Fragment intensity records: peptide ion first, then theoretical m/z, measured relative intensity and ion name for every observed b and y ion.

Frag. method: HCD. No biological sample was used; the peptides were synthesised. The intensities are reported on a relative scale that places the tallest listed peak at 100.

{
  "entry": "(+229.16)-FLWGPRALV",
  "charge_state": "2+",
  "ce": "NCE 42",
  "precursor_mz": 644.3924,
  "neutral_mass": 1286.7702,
  "moz": [118.086, 231.170, 377.239, 490.323, 493.792, 529.311, 555.361, 612.383, 676.402, 733.423, 798.462, 830.476, 911.546, 986.577],
  "intensity": [3, 19, 100, 82, 32, 8, 16, 28, 51, 73, 35, 5, 34, 6],
  "label": ["y1", "y2", "b1", "b2", "b6^2", "b7^2", "y5", "y6", "b3", "b4", "y7", "b5", "y8", "b6"]
}

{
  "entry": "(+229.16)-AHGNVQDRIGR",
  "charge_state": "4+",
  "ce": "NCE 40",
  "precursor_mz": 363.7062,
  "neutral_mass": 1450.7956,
  "moz": [175.119, 219.637, 232.140, 248.147, 251.166, 301.207, 305.169, 308.680, 345.224, 354.703, 372.709, 384.539, 418.732, 422.243, 438.266, 479.265, 495.288, 507.776, 576.305, 609.331],
  "intensity": [31, 75, 31, 15, 46, 100, 25, 10, 26, 6, 15, 4, 1, 19, 9, 7, 7, 24, 1, 6],
  "label": ["y1", "b2^2", "y2", "b3^2", "y4^2", "b1", "b4^2", "y5^2", "y3", "b5^2", "y6^2", "y10^3", "b6^2", "y7^2", "b2", "y8^2", "b3", "y9^2", "y10^2", "b4"]
}

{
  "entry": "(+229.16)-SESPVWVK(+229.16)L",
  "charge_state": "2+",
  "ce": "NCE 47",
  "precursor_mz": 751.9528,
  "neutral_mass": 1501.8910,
  "moz": [317.202, 446.245, 489.360, 533.277, 588.428, 630.330, 729.398, 774.508, 873.576, 915.477, 970.629, 1014.546],
  "intensity": [76, 100, 53, 80, 22, 18, 53, 15, 2, 12, 3, 3],
  "label": ["b1", "b2", "y2", "b3", "y3", "b4", "b5", "y4", "y5", "b6", "y6", "b7"]
}

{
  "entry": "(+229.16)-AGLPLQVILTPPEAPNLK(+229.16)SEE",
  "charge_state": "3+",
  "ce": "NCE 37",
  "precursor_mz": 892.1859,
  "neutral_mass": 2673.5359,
  "moz": [301.207, 358.229, 471.313, 523.290, 558.809, 568.366, 671.856, 681.450, 720.383, 721.393, 809.508, 834.477, 908.577, 948.520, 1021.661, 1045.573, 1116.610, 1134.745, 1235.792, 1245.652, 1342.705, 1439.758, 1540.806, 1653.890],
  "intensity": [3, 6, 78, 10, 3, 3, 15, 46, 92, 17, 100, 8, 66, 5, 30, 62, 20, 16, 10, 10, 29, 64, 9, 1],
  "label": ["b1", "b2", "b3", "y7^2", "y8^2", "b4", "y10^2", "b5", "y11^2", "y4", "b6", "y5", "b7", "y6", "b8", "y7", "y8", "b9", "b10", "y9", "y10", "y11", "y12", "y13"]
}

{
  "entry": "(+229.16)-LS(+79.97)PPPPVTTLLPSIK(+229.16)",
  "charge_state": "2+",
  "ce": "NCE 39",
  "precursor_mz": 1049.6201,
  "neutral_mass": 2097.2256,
  "moz": [343.254, 376.276, 489.360, 510.253, 576.392, 673.445, 697.945, 746.471, 786.529, 794.997, 899.613, 1000.660, 1101.708, 1297.829, 1394.882, 1491.935, 1588.988],
  "intensity": [22, 43, 10, 6, 5, 100, 14, 8, 19, 6, 8, 29, 6, 6, 14, 8, 7],
  "label": ["b1", "y1", "y2", "b2", "y3", "y4", "y11^2", "y12^2", "y5", "y13^2", "y6", "y7", "y8", "y10", "y11", "y12", "y13"]
}

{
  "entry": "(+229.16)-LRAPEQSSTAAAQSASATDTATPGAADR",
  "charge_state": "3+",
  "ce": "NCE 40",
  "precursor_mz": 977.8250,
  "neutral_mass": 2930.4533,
  "moz": [175.119, 181.095, 250.181, 290.146, 293.651, 343.254, 361.183, 398.748, 432.220, 462.777, 489.242, 499.355, 506.293, 549.809, 570.393, 586.294, 600.333, 635.851, 671.370, 687.342, 706.888, 758.379, 770.918, 796.488, 814.434, 859.427, 924.546, 974.454, 1011.578, 1075.501, 1098.610, 1146.539, 1199.658, 1233.571, 1270.695, 1341.732, 1391.640, 1412.770],
  "intensity": [100, 2, 4, 9, 3, 10, 6, 15, 7, 17, 12, 19, 17, 38, 5, 68, 71, 83, 55, 16, 19, 20, 15, 20, 3, 64, 6, 14, 4, 14, 9, 11, 7, 15, 7, 8, 9, 6],
  "label": ["y1", "y3^2", "b2^2", "y2", "y6^2", "b1", "y3", "b5^2", "y4", "b6^2", "y5", "b2", "b7^2", "b8^2", "b3", "y6", "b9^2", "b10^2", "b11^2", "y7", "b12^2", "y8", "b13^2", "b5", "b14^2", "y9", "b6", "y10", "b7", "y11", "b8", "y12", "b9", "y13", "b10", "b11", "y15", "b12"]
}

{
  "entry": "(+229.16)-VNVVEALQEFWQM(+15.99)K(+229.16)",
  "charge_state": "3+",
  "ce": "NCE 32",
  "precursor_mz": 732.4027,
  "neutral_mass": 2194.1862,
  "moz": [326.189, 329.239, 376.276, 419.228, 443.282, 492.762, 523.311, 542.350, 641.418, 651.370, 770.461, 837.449, 841.498, 954.582, 984.517, 1082.641, 1113.560, 1211.683, 1241.619, 1358.752, 1544.831],
  "intensity": [9, 3, 42, 17, 4, 7, 49, 21, 27, 54, 48, 41, 100, 56, 21, 16, 14, 29, 7, 19, 2],
  "label": ["y3^2", "b1", "y1", "y4^2", "b2", "y5^2", "y2", "b3", "b4", "y3", "b5", "y4", "b6", "b7", "y5", "b8", "y6", "b9", "y7", "b10", "b11"]
}

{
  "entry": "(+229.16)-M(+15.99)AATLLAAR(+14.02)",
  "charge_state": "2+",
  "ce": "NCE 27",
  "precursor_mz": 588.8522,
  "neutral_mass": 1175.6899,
  "moz": [189.135, 331.209, 377.206, 519.280, 620.328, 658.425, 729.462, 733.412, 800.499, 846.496, 917.533, 988.570],
  "intensity": [100, 8, 48, 19, 12, 18, 23, 23, 53, 20, 29, 55],
  "label": ["y1", "y3", "b1", "b3", "b4", "y6", "y7", "b5", "y8", "b6", "b7", "b8"]
}

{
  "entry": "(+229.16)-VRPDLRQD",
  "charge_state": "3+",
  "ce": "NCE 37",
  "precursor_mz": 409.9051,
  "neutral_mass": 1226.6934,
  "moz": [134.045, 243.174, 262.103, 291.700, 329.239, 349.213, 372.188, 405.755, 418.204, 450.238, 483.806, 531.289, 646.315, 697.419, 743.368, 810.503],
  "intensity": [11, 20, 4, 1, 16, 100, 4, 16, 7, 3, 10, 53, 12, 2, 14, 1],
  "label": ["y1", "b2^2", "y2", "b3^2", "b1", "b4^2", "y6^2", "b5^2", "y3", "y7^2", "b6^2", "y4", "y5", "b4", "y6", "b5"]
}

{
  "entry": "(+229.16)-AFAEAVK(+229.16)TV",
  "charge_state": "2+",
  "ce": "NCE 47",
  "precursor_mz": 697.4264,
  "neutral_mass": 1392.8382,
  "moz": [301.207, 448.276, 519.313, 576.392, 588.363, 648.355, 675.460, 719.393, 746.497, 818.461, 875.540, 946.577],
  "intensity": [100, 58, 43, 28, 3, 89, 7, 56, 7, 14, 5, 5],
  "label": ["b1", "b2", "b3", "y3", "b7^2", "b4", "y4", "b5", "y5", "b6", "y6", "y7"]
}

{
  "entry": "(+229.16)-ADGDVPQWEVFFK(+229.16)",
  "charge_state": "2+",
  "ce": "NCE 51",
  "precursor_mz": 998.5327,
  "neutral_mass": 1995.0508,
  "moz": [301.207, 376.276, 416.234, 473.256, 523.344, 588.283, 670.413, 687.351, 784.404, 912.462],
  "intensity": [17, 12, 34, 11, 6, 100, 2, 10, 2, 2],
  "label": ["b1", "y1", "b2", "b3", "y2", "b4", "y3", "b5", "b6", "b7"]
}

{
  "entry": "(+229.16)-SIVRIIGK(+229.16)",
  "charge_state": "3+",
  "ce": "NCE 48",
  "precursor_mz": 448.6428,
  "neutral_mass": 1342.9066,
  "moz": [317.202, 343.232, 376.276, 399.774, 430.286, 433.297, 457.821, 484.826, 529.355, 546.381, 659.465, 798.540],
  "intensity": [70, 28, 20, 5, 100, 83, 3, 2, 36, 50, 12, 5],
  "label": ["b1", "b4^2", "y1", "b5^2", "b2", "y2", "y6^2", "b7^2", "b3", "y3", "y4", "b5"]
}

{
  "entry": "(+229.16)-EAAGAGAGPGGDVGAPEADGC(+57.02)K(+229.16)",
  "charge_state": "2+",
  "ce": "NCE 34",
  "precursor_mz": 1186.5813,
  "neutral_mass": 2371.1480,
  "moz": [359.213, 376.276, 430.250, 501.287, 536.306, 558.308, 593.328, 629.346, 686.367, 708.355, 757.404, 779.392, 808.383, 814.426, 968.500, 1005.487, 1025.521, 1076.524, 1133.546, 1140.548, 1232.614, 1239.617, 1296.638, 1347.641, 1367.675, 1404.663, 1558.737, 1615.758, 1779.835],
  "intensity": [21, 12, 16, 29, 7, 20, 100, 36, 32, 14, 41, 20, 5, 37, 9, 79, 6, 9, 36, 36, 27, 12, 13, 4, 24, 5, 13, 10, 6],
  "label": ["b1", "y1", "b2", "b3", "y2", "b4", "y3", "b5", "b6", "y4", "b7", "y5", "y15^2", "b8", "b10", "y7", "b11", "y8", "y9", "b12", "y10", "b13", "b14", "y11", "b15", "y12", "y14", "y15", "b19"]
}

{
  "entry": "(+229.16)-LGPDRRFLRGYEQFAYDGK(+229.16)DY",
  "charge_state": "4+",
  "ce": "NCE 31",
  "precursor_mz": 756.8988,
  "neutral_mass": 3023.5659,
  "moz": [563.984, 612.355, 655.693, 679.372, 711.387, 733.727, 772.069, 791.076, 805.080, 826.414, 989.478],
  "intensity": [4, 83, 4, 8, 29, 8, 17, 8, 100, 12, 8],
  "label": ["b12^3", "b4", "b14^3", "b15^3", "y4", "b16^3", "b17^3", "b18^3", "y17^3", "y5", "y6"]
}